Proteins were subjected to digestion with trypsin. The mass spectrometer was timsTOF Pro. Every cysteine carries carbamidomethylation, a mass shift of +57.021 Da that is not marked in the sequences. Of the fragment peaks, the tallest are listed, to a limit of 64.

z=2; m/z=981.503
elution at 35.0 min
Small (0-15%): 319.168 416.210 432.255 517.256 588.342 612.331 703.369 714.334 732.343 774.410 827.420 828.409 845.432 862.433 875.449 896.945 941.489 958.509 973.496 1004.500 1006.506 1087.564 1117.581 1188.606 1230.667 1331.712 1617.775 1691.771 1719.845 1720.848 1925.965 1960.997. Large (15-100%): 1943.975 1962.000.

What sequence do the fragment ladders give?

Precursor record: m/z 981.503 | charge 2+ | neutral mass 1960.991 Da.

Start at 19.018 (water plus a proton) and follow the y series from the C-terminus:
y(n) 319.168: +300.150 = a stretch that the mass alone does not identify
y(n) 432.255: +113.087 = L/I
y(n) 588.342: +156.087 = a mass that would fit R, or G + V
y(n) 703.369: +115.027 = D
y(n) 774.410: +71.041 = A
y(n) 875.449: +101.039 = T
y(n) 1004.500: +129.051 = E
y(n) 1117.581: +113.081 = L/I
y(n) 1230.667: +113.086 = L/I
y(n) 1331.712: +101.045 = T
y(n) 1720.848: +389.136 = a stretch that the mass alone does not identify
Intact peptide (MH+) less the final y ion: 241.15 = a mass that would fit L/I + Q

b-ion ladder, read starting at the N-terminus, from a single proton (1.007):
b(n) 416.210: +415.203 = a stretch that the mass alone does not identify
b(n) 517.256: +101.046 = T
b(n) 732.343: +215.087 = a mass that would fit N + T, or Q + S
b(n) 845.432: +113.089 = L/I
b(n) 958.509: +113.077 = L/I
b(n) 1087.564: +129.055 = E
b(n) 1188.606: +101.042 = T

From b 416.210, y 1720.848 and the neutral mass: 174.05 = a mass that would fit S + S
From b 517.256, y 1331.712 and the neutral mass: 114.04 = N

From these steps alone: {241.15}{174.05}TNTLLETAD{156.087}L{300.150}. L stands for leucine or isoleucine, which have the same mass.

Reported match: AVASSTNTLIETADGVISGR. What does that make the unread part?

241.15 = AVA (calculated 241.143)
174.05 = SS (calculated 174.064)
156.087 = GV (calculated 156.090)
300.150 = SGR (calculated 300.155)
Peptide mass: 1961.007 Da (calculated).

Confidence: confident
Identified fragments: 319.168 y3, 416.210 b5, 432.255 y4, 517.256 b6, 588.342 y6, 703.369 y7, 714.334 b8-H2O, 732.343 b8, 774.410 y8, 827.420 b9-H2O, 828.409 b9-NH3, 845.432 b9, 875.449 y9, 941.489 b10-NH3, 958.509 b10, 1004.500 y10, 1087.564 b11, 1117.581 y11, 1188.606 b12, 1230.667 y12, 1331.712 y13, 1720.848 y17, 1962.000 parent